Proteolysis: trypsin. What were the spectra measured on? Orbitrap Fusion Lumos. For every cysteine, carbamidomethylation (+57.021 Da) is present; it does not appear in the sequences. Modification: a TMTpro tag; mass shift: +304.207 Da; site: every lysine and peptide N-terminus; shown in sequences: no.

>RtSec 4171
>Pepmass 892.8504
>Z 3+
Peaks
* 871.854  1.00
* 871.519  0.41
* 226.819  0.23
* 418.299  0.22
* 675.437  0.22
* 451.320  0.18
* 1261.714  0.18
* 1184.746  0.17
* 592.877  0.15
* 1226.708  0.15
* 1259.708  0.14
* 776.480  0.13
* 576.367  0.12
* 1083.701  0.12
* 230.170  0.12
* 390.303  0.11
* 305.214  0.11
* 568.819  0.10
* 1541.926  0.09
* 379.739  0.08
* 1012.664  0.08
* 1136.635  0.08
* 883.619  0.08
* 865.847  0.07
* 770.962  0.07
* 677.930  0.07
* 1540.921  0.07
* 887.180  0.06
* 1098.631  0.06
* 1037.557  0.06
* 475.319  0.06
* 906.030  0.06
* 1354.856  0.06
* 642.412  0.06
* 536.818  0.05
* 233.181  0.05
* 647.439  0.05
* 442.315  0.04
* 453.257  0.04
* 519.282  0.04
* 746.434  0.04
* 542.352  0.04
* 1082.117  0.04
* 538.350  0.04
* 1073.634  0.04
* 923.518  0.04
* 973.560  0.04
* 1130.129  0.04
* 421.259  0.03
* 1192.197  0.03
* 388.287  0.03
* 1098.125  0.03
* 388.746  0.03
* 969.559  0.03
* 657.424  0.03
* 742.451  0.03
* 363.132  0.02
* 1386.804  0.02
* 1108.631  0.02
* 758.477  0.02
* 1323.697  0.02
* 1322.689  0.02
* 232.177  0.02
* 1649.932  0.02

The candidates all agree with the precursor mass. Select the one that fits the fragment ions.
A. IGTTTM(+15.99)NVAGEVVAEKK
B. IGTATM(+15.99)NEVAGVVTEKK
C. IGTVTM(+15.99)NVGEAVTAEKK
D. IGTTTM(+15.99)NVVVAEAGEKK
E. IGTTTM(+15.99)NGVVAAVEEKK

Which one? C, IGTVTM(+15.99)NVGEAVTAEKK. Matched ions (b and y): 10 for A, 8 for B, 24 for C, 8 for D and 8 for E.

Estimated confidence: 0.99
Peaks accounted for: 451.320 -> y_1; 883.619 -> y_2; 442.315 -> y_2(2+); 1012.664 -> y_3; 1083.701 -> y_4; 542.352 -> y_4(2+); 1184.746 -> y_5; 592.877 -> y_5(2+); 642.412 -> y_6(2+); 1354.856 -> y_7; 677.930 -> y_7(2+); 742.451 -> y_8(2+); 1540.921 -> y_9; 770.962 -> y_9(2+); 1130.129 -> y_16(2+); 418.299 -> b_1; 475.319 -> b_2; 576.367 -> b_3; 675.437 -> b_4; 776.480 -> b_5; 923.518 -> b_6; 1037.557 -> b_7; 1136.635 -> b_8; 1322.689 -> b_10; 1098.125 -> y_16-CH4SO(2+); 657.424 -> b_4-H2O; 758.477 -> b_5-H2O; 973.560 -> b_7-CH4SO; 390.303 -> a_1; 647.439 -> a_4; 1108.631 -> a_8; 871.519 -> precursor-CH4SO(3+); 887.180 -> precursor-NH3(3+); 363.132 -> internal-TM(+15.99)N; 305.214 -> tag ion; 871.854 -> precursor-CH4SO(3+)+i; 1098.631 -> y_16-CH4SO(2+)+i; 1323.697 -> b_10+i; 1541.926 -> y_9+i